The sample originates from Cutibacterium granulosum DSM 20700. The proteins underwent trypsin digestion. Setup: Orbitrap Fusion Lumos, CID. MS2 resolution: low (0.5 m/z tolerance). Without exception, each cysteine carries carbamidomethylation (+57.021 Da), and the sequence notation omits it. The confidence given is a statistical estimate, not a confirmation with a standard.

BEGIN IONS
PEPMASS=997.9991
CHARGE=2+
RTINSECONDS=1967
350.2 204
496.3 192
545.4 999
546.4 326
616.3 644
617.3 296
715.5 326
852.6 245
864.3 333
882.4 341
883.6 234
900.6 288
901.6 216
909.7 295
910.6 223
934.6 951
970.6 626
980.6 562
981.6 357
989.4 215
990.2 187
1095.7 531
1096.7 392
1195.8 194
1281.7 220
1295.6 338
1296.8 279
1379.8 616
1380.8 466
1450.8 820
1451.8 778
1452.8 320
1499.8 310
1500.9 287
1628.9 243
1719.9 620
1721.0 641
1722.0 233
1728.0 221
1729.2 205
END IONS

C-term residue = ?
That is arginine (R).

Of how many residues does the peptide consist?
19 residues.

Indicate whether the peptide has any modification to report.
No.

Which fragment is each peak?
350.2 b3-H2O | 496.3 b4 | 545.4 y5 | 546.4 y5 M+1 | 616.3 y6 | 617.3 y6 M+1 | 715.5 y7 | 852.6 y8 | 864.3 y17 2+ | 882.4 b8-H2O | 900.6 b8 | 909.7 y9 | 989.4 parent-H2O 2+ | 1095.7 y11 | 1096.7 y11 M+1 | 1295.6 y13 | 1296.8 y13 M+1 | 1379.8 b13 | 1380.8 b13 M+1 | 1450.8 b14 | 1451.8 b14 M+1 | 1499.8 y15 | 1500.9 y15 M+1 | 1719.9 b17 | 1721.0 b17 M+1

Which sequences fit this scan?
HMVQGFTVVSGHVAPGDTR
Assignment confidence: very strong, 99%
Alternative assignments: none